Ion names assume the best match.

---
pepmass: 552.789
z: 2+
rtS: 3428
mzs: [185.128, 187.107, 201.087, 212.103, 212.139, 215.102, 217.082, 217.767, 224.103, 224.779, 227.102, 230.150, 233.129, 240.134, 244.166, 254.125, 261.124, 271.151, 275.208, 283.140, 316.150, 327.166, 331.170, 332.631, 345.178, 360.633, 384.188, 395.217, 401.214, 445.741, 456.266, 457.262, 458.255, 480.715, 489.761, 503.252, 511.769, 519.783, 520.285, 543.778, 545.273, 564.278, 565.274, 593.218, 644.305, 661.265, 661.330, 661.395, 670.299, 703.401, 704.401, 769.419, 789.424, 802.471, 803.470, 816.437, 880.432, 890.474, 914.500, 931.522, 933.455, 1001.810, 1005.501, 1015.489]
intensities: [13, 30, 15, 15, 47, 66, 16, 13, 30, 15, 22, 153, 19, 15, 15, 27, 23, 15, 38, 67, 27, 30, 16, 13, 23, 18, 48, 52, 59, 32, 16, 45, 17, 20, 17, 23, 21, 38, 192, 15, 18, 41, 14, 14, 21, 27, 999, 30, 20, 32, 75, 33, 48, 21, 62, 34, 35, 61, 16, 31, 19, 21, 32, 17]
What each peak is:
y3 401.214
y4 564.278
y5 661.330
y5 2+ 331.170
y6 789.424
y6 2+ 395.217
y7 890.474
y7 2+ 445.741
y8 1005.501
y8 2+ 503.252
b2 215.102
b3 316.150
b5 2+ 271.151
y3-NH3 384.188
y5-NH3 644.305
a2 187.107
p-H2O 2+ 543.778
int. TK-H2O 212.139
int. DT 217.082
int. PE 227.102
int. TK 230.150
int. PY-CO 233.129
int. PY 261.124
int. DTK-H2O 327.166
int. DTK 345.178
ID: VDTKPYPER
Match confidence: confident, 99%
Other possibilities: none in contention
Formula: C49H77N13O16; Calculated mass: 1103.5611 Da; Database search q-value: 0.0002; Protein: Acetyl-coenzyme A carboxylase carboxyl transferase subunit beta (accD, Q8KC71); Location: 86-94; Taxon: Chlorobaculum tepidum; Neutral mass: 1103.563 Da; Termini: one end was not made by the enzyme; Order not fixed by the main ion series: P7-R9

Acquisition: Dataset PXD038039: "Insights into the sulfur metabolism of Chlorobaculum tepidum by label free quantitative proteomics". Derived from Chlorobaculum tepidum TLS. Sample conditions: material: whole cell lysate; time: 40 hours post incubation. Protease used: trypsin. The data were collected using HCD fragmentation.